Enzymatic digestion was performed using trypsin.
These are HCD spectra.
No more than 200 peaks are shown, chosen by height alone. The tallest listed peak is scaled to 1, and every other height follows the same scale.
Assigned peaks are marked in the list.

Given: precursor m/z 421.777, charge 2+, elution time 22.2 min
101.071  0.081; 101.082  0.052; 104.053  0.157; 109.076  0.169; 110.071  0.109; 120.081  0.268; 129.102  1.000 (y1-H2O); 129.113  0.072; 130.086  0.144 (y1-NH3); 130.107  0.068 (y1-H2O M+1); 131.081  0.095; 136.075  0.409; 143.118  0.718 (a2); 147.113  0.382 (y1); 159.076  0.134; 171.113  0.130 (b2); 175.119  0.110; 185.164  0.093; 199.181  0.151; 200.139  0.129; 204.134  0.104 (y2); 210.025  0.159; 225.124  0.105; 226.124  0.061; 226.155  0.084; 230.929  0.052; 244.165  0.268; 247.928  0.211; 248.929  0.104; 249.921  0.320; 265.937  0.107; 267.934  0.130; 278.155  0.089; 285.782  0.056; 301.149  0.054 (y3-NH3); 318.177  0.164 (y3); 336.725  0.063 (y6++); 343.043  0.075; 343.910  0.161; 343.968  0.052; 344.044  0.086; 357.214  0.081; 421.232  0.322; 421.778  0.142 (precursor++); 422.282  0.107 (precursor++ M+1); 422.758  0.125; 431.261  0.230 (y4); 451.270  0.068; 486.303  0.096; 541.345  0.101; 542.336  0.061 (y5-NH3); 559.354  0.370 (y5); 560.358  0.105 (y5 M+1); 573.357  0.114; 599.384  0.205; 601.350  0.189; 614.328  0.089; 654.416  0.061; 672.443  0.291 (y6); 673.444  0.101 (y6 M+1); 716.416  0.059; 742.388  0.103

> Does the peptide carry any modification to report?
No, none to report.

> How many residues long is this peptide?
The peptide is 8 residues long.

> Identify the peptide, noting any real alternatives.
GLIKLNGK
Conf.: 99%

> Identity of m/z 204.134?
At m/z 204.134: y2, corresponding to the last 2 residues (GK), charge 1+.